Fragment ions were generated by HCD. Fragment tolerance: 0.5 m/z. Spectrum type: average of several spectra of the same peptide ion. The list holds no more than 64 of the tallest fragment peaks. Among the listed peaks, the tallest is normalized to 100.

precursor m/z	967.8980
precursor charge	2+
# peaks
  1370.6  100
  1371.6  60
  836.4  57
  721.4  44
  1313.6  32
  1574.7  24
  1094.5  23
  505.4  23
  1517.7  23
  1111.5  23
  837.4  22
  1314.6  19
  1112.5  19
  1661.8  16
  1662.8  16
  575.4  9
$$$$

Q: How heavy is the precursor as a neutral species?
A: From (m/z − 1.00728) × 2 we get 1933.781 Da.

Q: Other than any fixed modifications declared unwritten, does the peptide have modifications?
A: None.

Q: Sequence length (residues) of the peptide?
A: 19 residues in total.

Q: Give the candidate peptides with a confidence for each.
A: SSVSGFGSDQFDESDGGEK - almost certain, 99%

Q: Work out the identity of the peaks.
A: [(505.4, "y(5)"), (575.4, "y(6)-NH3"), (721.4, "y(7)"), (836.4, "y(8)"), (837.4, "y(8) iso1"), (1094.5, "y(10)-NH3"), (1111.5, "y(10)"), (1112.5, "y(10) iso1"), (1313.6, "y(12)"), (1314.6, "y(12) iso1"), (1370.6, "y(13)"), (1371.6, "y(13) iso1"), (1517.7, "y(14)"), (1574.7, "y(15)"), (1661.8, "y(16)"), (1662.8, "y(16) iso1")]

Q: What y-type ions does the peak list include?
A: y5, y7, y8, y10, y12, y13, y14, y15 and y16.

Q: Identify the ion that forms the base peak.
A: What appears at m/z 1370.6 is y(13), namely the last 13 residues (GSDQFDESDGGEK), charge 1+.